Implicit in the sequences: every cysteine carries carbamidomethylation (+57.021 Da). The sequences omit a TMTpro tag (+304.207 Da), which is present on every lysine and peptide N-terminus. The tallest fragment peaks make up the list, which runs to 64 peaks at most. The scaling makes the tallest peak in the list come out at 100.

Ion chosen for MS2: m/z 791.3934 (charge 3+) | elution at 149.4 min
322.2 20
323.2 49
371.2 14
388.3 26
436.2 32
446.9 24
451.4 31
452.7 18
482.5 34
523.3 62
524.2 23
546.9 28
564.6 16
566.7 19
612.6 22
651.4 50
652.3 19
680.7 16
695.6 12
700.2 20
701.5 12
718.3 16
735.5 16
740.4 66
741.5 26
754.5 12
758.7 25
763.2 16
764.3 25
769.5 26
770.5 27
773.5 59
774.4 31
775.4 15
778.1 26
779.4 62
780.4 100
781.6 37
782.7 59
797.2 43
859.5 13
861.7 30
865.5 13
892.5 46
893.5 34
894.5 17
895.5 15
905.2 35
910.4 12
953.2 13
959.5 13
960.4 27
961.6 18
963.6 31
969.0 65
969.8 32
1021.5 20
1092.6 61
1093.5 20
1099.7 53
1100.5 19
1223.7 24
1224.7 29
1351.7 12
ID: MDDLLAEMQQIEQSNFR
Confidence: very strong
Other contenders: none in contention
Calculated monoisotopic mass: 2371.1473 Da
Error: +4.7 ppm
Share of listed intensity explained: 46%
Cleavages seen: 13 of 16
Source protein: Peroxisomal targeting signal 1 receptor (PEX5, P50542)
Species: Homo sapiens
Observed mass: 2371.158 Da
Residues whose order the peaks leave open: M1-L4
Explained peaks: 322.2 is y(2), 436.2 is y(3), 523.3 is y(4), 524.2 is y(4)+i, 612.6 is b(8)(2+), 651.4 is y(5), 652.3 is y(5)+i, 740.4 is b(10)(2+), 779.4 is b(4), 780.4 is y(6), 797.2 is b(11)(2+), 861.7 is b(12)(2+), 892.5 is b(5), 963.6 is b(6), 969.0 is y(16)(2+) or b(14)(2+), 1021.5 is y(8), 1092.6 is b(7), 1093.5 is b(7)+i, 1099.7 is b(16)(2+), 1223.7 is b(8), 1351.7 is b(9)

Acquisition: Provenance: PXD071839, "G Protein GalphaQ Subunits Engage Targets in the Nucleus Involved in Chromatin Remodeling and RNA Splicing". The origin of the sample is Homo sapiens. Digestion was done with trypsin. Data were collected with CID fragmentation on Orbitrap Fusion. The fragment scans are low resolution (about ±0.5 m/z).